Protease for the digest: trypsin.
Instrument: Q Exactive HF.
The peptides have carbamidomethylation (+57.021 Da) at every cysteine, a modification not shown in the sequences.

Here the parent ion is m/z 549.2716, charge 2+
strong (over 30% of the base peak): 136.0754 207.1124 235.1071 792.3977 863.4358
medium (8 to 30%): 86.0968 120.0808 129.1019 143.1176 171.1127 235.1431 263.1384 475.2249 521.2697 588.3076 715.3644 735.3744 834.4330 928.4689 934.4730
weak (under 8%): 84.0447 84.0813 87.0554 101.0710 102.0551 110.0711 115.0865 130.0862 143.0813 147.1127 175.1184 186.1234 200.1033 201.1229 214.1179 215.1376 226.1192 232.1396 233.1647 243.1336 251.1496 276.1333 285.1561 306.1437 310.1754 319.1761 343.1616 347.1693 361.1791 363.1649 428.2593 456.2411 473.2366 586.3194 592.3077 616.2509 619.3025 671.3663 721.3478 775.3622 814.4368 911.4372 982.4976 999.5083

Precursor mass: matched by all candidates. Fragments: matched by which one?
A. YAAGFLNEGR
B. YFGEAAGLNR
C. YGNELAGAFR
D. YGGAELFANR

A, sequence YAAGFLNEGR.

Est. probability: 0.99
Matched peaks: y(1) at 175.1184; y(2) at 232.1396; y(3) at 361.1791; y(4) at 475.2249; y(5) at 588.3076; y(6) at 735.3744; y(7) at 792.3977; y(8) at 863.4358; y(9) at 934.4730; b(2) at 235.1071; b(3) at 306.1437; b(4) at 363.1649; a(2) at 207.1124; internal AA-CO at 115.0865; internal AA at 143.0813; internal AAG at 200.1033; internal AGF at 276.1333; internal AAGF at 347.1693; imm. E-H2O at 84.0447; imm. L/I at 86.0968; imm. N at 87.0554; imm. E at 102.0551; imm. F at 120.0808; imm. Y at 136.0754
Another precursor seems to contribute: VANVELYYK (2+, m/z 549.80): y(1) at 147.1127; b(2) at 171.1127; b(3) at 285.1561; y(2) at 310.1754; y(3) at 473.2366; y(4) at 586.3194; y(5) at 715.3644; y(6) at 814.4368; y(7) at 928.4689; y(8) at 999.5083